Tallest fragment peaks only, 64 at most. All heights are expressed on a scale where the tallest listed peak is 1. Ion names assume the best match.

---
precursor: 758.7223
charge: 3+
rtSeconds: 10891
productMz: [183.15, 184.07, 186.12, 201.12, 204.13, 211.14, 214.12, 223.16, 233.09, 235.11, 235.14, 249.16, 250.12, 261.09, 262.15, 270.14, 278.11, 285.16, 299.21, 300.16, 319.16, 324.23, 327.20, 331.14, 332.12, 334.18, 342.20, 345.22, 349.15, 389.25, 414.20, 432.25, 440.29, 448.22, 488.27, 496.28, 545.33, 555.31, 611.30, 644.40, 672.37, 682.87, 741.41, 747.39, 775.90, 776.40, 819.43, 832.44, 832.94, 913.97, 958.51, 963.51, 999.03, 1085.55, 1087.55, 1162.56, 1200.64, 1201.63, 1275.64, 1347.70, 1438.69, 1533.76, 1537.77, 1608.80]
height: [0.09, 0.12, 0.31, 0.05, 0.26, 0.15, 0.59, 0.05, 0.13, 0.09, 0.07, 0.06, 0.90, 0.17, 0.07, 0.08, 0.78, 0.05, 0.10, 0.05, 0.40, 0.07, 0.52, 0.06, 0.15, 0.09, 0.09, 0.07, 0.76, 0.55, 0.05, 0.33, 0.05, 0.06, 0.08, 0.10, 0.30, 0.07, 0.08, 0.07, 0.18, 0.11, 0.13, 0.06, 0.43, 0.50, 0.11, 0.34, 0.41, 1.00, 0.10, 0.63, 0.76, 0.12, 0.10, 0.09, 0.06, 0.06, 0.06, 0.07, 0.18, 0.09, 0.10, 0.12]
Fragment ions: 389.25 [y3 +TLR] | 672.37 [y6 +PAD] | 819.43 [y7 +F] | 488.27 [y8^2+ +R] | 682.87 [y11^2+ +FLE] | 747.39 [y12^2+ +E] | 775.90 [y13^2+ +G] | 832.44 [y14^2+ +L] | 913.97 [y15^2+ +Y] | 963.51 [y16^2+ +V] | 999.03 [y17^2+ +A] | 278.11 [b2 +NY] | 349.15 [b3 +A] | 448.22 [b4 +V] | 186.12 [y3-H2O^2+] | 958.51 [y8-NH3] | 1087.55 [y9-NH3] | 1200.64 [y10-NH3] | 1347.70 [y11-NH3] | 1533.76 [y13-NH3] | 261.09 [b2-NH3] | 331.14 [b3-H2O] | 332.12 [b3-NH3] | 1438.69 [b12-NH3] | 250.12 [a2] | 235.11 [YA internal] | 300.16 [LGE internal] | 334.18 [YAV internal] | 776.40 [y13^2+ isotope] | 832.94 [y14^2+ isotope]
Candidate: NYAVYLGEFLERFPADTLR [99%]
Molecular formula: C106H156N26O30; Calculated mass: 2273.1481 Da; Precursor mass error: -1.3 ppm; Matched intensity: 66%; Cleavages seen: 11 of 18; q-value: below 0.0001; Source protein: Methionine--tRNA ligase (metG, P59077); Residues: 351-369; Measured neutral mass: 2273.145 Da; Order taken from the database: N1-Y2, F9-E11, P14-D16, T17-R19

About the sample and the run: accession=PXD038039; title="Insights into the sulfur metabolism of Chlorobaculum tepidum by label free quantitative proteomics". The sample material stems from Chlorobaculum tepidum TLS. Experimental condition: material: whole cell lysate; time: 40 hours post incubation. Proteolytic enzyme: trypsin. The fragments were produced by HCD.